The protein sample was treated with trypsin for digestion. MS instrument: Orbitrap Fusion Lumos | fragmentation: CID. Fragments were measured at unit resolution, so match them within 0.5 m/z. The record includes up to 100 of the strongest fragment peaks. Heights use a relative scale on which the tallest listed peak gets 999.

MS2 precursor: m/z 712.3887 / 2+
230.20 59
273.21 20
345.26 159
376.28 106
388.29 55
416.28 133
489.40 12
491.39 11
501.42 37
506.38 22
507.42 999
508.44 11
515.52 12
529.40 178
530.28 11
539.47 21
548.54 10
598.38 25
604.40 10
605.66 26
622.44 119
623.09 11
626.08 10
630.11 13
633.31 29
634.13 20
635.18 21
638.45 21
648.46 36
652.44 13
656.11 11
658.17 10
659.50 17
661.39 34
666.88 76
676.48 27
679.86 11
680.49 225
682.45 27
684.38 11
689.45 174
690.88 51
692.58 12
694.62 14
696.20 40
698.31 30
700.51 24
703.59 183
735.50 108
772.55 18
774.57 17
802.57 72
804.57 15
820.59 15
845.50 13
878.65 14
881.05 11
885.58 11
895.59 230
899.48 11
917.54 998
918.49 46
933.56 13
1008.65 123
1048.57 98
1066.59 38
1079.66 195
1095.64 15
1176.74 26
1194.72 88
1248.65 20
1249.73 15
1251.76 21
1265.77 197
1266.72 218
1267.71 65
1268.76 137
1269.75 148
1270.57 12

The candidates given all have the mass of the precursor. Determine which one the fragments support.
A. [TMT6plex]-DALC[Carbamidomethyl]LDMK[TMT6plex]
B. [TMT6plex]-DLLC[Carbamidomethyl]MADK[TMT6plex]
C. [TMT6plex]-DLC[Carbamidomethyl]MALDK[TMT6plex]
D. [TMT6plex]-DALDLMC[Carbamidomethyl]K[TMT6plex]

Final answer: A, [TMT6plex]-DALC[Carbamidomethyl]LDMK[TMT6plex]. A count of matched b and y ions gives 14 for A, 6 for B, 8 for C and 9 for D.

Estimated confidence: 0.99
Peak assignments: y1 = 376.28, y2 = 507.42, y3 = 622.44, y4 = 735.50, y5 = 895.59, y6 = 1008.65, y7 = 1079.66, b1 = 345.26, b2 = 416.28, b3 = 529.40, b4 = 689.45, b5 = 802.57, b6 = 917.54, b7 = 1048.57, a2 = 388.29, a3 = 501.42, a4 = 661.39, p-H2O^2+ = 703.59, y2 13C = 508.44, b3 13C = 530.28, b6 13C = 918.49